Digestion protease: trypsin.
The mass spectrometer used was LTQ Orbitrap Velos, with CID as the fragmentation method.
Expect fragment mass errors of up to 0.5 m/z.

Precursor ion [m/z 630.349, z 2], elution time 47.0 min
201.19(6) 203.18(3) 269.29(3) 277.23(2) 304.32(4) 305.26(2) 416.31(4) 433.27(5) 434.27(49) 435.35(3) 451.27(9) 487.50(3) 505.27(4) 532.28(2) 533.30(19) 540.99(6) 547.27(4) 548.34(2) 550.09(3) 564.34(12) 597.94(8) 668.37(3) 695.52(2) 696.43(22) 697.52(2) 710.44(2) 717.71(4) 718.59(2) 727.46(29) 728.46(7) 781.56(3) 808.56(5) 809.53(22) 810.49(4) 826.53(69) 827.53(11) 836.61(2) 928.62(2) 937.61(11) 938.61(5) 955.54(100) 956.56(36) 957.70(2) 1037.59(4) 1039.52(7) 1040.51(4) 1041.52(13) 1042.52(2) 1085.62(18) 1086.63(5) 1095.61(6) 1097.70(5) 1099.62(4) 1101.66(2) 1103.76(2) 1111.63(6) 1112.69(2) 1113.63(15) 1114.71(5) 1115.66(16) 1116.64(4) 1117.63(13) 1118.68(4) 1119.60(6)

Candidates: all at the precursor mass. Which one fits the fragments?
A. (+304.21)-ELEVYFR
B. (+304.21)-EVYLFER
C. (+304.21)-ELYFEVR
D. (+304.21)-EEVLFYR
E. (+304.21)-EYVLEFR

(+304.21)-EVYLFER, listed as B. b and y ions matched: 5 for A, 11 for B, 6 for C, 5 for D and 8 for E.

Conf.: 99%
Peak identities: 304.32 is y2 +ER, 451.27 is y3 +F, 564.34 is y4 +L, 727.46 is y5 +Y, 826.53 is y6 +V, 434.27 is b1 +(+304.21)-E, 533.30 is b2 +V, 696.43 is b3 +Y, 809.53 is b4 +L, 1085.62 is b6 +FE, 433.27 is y3-H2O, 547.27 is y4-NH3, 710.44 is y5-NH3, 808.56 is y6-H2O, 505.27 is a2, 668.37 is a3, 781.56 is a4, 928.62 is a5, 435.35 is b1 13C, 697.52 is b3 13C, 728.46 is y5 13C, 810.49 is b4 13C, 827.53 is y6 13C, 1086.63 is b6 13C